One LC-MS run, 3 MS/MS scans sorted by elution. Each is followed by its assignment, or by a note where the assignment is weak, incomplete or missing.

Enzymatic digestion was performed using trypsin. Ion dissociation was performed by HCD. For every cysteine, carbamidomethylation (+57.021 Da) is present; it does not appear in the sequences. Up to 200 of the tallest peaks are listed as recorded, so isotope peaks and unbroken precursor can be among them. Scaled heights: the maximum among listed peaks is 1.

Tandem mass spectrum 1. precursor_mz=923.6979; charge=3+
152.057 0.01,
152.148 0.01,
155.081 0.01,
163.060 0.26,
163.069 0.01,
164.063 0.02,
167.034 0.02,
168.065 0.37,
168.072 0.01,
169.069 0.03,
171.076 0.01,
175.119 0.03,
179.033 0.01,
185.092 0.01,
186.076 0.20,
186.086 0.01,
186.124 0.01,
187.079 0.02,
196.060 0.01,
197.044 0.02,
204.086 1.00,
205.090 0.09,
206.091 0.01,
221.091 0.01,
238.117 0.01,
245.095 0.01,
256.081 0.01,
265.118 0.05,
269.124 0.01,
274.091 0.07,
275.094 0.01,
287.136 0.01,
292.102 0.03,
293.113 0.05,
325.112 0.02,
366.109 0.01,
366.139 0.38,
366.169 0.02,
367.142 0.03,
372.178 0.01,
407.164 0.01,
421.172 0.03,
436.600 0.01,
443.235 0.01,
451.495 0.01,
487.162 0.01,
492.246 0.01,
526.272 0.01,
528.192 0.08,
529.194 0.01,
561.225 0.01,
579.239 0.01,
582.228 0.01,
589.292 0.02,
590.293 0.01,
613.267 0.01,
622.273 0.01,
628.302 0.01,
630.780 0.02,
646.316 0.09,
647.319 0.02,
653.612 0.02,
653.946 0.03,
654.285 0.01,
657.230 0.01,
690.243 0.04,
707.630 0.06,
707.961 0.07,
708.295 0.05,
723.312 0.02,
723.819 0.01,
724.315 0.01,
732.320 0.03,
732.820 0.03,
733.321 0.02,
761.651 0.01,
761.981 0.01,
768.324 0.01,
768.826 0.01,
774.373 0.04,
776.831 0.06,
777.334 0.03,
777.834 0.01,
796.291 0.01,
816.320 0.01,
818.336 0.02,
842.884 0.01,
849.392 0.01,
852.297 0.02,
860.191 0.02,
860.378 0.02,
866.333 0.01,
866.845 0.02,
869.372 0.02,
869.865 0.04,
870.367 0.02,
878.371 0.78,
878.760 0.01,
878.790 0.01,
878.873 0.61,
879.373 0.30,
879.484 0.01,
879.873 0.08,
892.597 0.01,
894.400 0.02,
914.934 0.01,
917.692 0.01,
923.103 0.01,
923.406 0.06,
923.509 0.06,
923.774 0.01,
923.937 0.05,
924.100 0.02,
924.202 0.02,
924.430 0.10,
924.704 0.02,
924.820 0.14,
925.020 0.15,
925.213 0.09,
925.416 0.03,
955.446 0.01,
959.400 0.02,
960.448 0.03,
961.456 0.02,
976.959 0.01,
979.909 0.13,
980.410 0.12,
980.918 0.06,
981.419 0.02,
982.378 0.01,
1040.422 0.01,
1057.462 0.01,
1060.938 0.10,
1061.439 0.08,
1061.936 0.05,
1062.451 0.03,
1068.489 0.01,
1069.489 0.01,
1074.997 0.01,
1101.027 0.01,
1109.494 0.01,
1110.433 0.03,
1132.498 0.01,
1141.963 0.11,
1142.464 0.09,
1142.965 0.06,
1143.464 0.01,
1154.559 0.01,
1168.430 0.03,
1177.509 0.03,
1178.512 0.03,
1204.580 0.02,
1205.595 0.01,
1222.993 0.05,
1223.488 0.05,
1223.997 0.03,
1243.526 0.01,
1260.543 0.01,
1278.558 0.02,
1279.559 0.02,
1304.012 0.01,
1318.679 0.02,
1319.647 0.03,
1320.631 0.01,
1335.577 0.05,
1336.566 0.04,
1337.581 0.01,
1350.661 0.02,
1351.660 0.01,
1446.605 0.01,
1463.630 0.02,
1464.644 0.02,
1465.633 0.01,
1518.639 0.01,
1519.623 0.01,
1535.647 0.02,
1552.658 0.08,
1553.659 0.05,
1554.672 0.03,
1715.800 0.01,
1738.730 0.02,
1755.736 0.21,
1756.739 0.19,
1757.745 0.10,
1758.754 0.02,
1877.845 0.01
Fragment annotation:
| m/z | ion |
|---|---|
| 175.119 | y1 +R |
| 443.235 | y4 +GPN |
| 1132.498 | y10 |
| 1260.543 | y11 +Q |
| 630.780 | y11++ |
| 293.113 | b2 +YE |
| 421.172 | b3 +Q |
| 796.291 | b7 |
| 982.378 | b8 +W |
| 1110.433 | b9 +Q |
| 1057.462 | y9-H2O |
| 1243.526 | y11-NH3 |
| 265.118 | a2 |
| 168.065 | ox HexNAc-2H2O |
| 186.076 | ox HexNAc-H2O |
| 204.086 | ox HexNAc |
| 366.139 | ox HexHexNAc |
| 528.192 | ox Hex2HexNAc |
| 653.612 | Y2+++ |
| 707.630 | Y3+++ |
| 761.651 | Y4+++ |
| 776.831 | Y0++ |
| 878.371 | Y1++ |
| 979.909 | Y2++ |
| 1060.938 | Y3++ |
| 1141.963 | Y4++ |
| 1222.993 | Y5++ |
| 1552.658 | Y0 |
| 1755.736 | Y1 |
| 155.081 | internal-GP |
| 186.086 | internal-QG |
| 269.124 | internal-GPN |
| 287.136 | internal-QGT |
| 169.069 | ox HexNAc-2H2O isotope |
| 187.079 | ox HexNAc-H2O isotope |
| 205.090 | ox HexNAc isotope |
| 206.091 | ox HexNAc 2nd isotope |
| 367.142 | ox HexHexNAc isotope |
| 529.194 | ox Hex2HexNAc isotope |
| 653.946 | Y2+++ isotope |
| 654.285 | Y2+++ 2nd isotope |
| 707.961 | Y3+++ isotope |
| 708.295 | Y3+++ 2nd isotope |
| 761.981 | Y4+++ isotope |
| 777.334 | Y0++ isotope |
| 777.834 | Y0++ 2nd isotope |
| 878.873 | Y1++ isotope |
| 879.373 | Y1++ 2nd isotope |
| 879.873 | Y1++ 3rd isotope |
| 980.410 | Y2++ isotope |
| 980.918 | Y2++ 2nd isotope |
| 981.419 | Y2++ 3rd isotope |
| 1061.439 | Y3++ isotope |
| 1061.936 | Y3++ 2nd isotope |
| 1142.464 | Y4++ isotope |
| 1142.965 | Y4++ 2nd isotope |
| 1143.464 | Y4++ 3rd isotope |
| 1223.488 | Y5++ isotope |
| 1223.997 | Y5++ 2nd isotope |
| 1553.659 | Y0 isotope |
| 1554.672 | Y0 2nd isotope |
| 1756.739 | Y1 isotope |
| 1757.745 | Y1 2nd isotope |
| 1758.754 | Y1 3rd isotope |
Candidate: YEQGTGCWQGPNR with an N-glycan of about 1216 Da, composition not settled - high, 90%

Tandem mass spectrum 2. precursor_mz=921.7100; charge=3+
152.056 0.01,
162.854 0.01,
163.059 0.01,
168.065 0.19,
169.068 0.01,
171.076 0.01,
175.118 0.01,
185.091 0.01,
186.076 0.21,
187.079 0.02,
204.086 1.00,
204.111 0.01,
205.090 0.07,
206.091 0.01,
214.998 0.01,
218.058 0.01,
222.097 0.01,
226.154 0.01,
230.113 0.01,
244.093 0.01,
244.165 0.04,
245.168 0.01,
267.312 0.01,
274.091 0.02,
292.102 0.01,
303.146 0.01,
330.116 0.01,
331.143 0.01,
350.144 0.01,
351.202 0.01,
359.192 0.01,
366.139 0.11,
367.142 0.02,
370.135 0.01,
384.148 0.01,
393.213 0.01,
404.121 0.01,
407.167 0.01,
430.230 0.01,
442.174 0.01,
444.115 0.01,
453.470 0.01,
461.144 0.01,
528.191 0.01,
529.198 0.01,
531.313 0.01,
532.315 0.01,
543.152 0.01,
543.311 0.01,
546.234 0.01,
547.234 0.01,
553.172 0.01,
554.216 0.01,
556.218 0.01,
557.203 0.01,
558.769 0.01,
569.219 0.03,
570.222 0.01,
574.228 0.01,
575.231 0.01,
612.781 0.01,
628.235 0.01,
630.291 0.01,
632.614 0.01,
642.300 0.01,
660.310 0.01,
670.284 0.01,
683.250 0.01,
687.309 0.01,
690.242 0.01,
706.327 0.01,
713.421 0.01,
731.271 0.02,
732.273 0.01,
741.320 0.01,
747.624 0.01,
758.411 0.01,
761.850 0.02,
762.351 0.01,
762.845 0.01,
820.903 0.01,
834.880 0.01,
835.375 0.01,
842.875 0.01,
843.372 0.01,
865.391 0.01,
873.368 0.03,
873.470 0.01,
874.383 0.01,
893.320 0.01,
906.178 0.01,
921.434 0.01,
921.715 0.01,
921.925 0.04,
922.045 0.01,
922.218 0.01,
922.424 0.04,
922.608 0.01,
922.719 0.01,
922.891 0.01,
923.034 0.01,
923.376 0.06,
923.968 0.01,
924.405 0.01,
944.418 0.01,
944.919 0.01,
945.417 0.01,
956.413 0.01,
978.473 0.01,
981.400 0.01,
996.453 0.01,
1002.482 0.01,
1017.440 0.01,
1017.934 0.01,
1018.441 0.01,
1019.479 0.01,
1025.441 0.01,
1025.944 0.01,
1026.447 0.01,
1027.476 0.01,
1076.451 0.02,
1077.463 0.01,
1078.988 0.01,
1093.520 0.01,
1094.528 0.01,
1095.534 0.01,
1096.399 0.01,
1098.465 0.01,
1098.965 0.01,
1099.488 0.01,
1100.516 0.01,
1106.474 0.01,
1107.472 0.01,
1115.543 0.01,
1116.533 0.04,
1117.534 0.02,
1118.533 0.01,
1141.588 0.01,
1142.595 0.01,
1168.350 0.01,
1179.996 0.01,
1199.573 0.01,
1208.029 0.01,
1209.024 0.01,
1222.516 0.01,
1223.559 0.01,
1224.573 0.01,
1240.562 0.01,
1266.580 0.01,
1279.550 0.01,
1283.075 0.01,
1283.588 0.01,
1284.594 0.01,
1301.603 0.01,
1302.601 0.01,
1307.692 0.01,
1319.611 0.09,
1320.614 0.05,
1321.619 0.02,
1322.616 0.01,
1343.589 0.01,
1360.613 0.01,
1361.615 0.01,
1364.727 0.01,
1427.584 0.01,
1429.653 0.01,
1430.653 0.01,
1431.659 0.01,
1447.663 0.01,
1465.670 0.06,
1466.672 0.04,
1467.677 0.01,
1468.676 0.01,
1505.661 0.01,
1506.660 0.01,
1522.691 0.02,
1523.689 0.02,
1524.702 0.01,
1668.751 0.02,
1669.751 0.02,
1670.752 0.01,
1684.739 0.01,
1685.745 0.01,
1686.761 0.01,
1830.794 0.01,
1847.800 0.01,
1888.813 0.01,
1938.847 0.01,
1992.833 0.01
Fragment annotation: none made
Candidate: not identified

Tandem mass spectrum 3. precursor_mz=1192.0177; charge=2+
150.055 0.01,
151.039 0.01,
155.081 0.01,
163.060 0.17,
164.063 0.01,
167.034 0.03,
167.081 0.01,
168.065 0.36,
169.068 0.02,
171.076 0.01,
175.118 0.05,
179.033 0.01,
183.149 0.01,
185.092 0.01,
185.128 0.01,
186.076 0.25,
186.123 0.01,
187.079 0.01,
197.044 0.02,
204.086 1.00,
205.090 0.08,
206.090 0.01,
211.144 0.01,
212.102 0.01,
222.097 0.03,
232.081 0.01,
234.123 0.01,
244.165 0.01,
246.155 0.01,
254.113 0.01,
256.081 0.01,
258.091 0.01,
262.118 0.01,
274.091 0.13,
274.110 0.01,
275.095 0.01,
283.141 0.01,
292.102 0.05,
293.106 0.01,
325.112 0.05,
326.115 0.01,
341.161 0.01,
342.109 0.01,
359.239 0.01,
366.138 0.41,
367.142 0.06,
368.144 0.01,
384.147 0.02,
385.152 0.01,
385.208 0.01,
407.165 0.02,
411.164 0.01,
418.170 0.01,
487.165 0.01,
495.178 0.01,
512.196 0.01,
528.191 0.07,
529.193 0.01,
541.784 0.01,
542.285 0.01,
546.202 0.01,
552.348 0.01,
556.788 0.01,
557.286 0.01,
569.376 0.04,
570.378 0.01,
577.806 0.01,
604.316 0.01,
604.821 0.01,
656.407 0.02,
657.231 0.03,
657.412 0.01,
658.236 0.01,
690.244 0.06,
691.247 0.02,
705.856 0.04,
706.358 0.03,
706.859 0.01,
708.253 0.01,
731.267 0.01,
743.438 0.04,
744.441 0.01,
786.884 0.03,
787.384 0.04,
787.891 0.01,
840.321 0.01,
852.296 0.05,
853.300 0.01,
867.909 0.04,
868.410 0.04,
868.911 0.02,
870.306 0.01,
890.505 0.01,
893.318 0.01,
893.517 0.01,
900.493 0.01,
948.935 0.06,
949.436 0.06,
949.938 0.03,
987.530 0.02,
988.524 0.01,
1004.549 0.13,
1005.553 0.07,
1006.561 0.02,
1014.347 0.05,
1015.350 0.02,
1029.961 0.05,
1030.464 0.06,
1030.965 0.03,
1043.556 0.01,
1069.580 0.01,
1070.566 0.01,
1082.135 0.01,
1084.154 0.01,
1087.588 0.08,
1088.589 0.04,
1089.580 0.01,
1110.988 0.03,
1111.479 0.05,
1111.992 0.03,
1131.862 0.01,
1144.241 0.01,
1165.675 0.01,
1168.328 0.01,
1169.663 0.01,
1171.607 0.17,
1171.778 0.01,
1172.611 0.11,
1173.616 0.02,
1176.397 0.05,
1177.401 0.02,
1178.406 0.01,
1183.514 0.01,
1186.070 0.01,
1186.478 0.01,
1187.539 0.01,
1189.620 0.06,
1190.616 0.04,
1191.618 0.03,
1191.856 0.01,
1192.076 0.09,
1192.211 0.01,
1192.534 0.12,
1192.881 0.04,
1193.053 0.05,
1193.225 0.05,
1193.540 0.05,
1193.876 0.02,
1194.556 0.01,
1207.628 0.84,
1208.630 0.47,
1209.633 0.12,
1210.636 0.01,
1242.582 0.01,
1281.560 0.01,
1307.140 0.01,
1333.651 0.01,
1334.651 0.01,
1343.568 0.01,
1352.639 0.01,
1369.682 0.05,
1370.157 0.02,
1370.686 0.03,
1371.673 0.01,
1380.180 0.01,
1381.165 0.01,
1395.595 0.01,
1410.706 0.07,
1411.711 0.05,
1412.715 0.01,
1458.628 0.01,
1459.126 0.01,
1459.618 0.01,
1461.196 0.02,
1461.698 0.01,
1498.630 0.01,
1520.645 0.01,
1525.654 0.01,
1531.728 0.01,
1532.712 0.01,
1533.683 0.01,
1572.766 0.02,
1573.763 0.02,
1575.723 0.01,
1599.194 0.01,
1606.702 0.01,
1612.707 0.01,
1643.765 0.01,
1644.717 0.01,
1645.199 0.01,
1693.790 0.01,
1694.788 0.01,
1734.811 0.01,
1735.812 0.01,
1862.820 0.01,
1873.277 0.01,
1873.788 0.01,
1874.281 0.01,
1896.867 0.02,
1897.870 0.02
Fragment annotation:
| m/z | ion |
|---|---|
| 175.118 | y1 +R |
| 246.155 | y2 +A |
| 359.239 | y3 +L |
| 569.376 | y5 +PI |
| 656.407 | y6 +S |
| 743.438 | y7 +S |
| 552.348 | y5-NH3 |
| 234.123 | a2 |
| 168.065 | ox HexNAc-2H2O |
| 186.076 | ox HexNAc-H2O |
| 204.086 | ox HexNAc |
| 366.138 | ox HexHexNAc |
| 528.191 | ox Hex2HexNAc |
| 604.316 | Y1++ |
| 705.856 | Y2++ |
| 786.884 | Y3++ |
| 867.909 | Y4++ |
| 948.935 | Y5++ |
| 1004.549 | Y0 |
| 1207.628 | Y1 |
| 1410.706 | Y2 |
| 1572.766 | Y3 |
| 1734.811 | Y4 |
| 1896.867 | Y5 |
| 167.081 | internal-SP-H2O |
| 183.149 | internal-PI-CO |
| 185.092 | internal-SP |
| 185.128 | internal-LA |
| 211.144 | internal-PI |
| 385.208 | internal-SSPI |
| 169.068 | ox HexNAc-2H2O isotope |
| 187.079 | ox HexNAc-H2O isotope |
| 205.090 | ox HexNAc isotope |
| 367.142 | ox HexHexNAc isotope |
| 368.144 | ox HexHexNAc 2nd isotope |
| 529.193 | ox Hex2HexNAc isotope |
| 570.378 | y5 isotope |
| 604.821 | Y1++ isotope |
| 657.412 | y6 isotope |
| 706.358 | Y2++ isotope |
| 706.859 | Y2++ 2nd isotope |
| 744.441 | y7 isotope |
| 787.384 | Y3++ isotope |
| 787.891 | Y3++ 2nd isotope |
| 868.410 | Y4++ isotope |
| 868.911 | Y4++ 2nd isotope |
| 949.436 | Y5++ isotope |
| 949.938 | Y5++ 2nd isotope |
| 1005.553 | Y0 isotope |
| 1006.561 | Y0 2nd isotope |
| 1208.630 | Y1 isotope |
| 1209.633 | Y1 2nd isotope |
| 1210.636 | Y1 3rd isotope |
| 1411.711 | Y2 isotope |
| 1412.715 | Y2 2nd isotope |
| 1573.763 | Y3 isotope |
| 1735.812 | Y4 isotope |
| 1897.870 | Y5 isotope |
Candidate: NFSSPILAR, glycosylated (about 1378 Da of glycan, composition uncertain) - high, 90%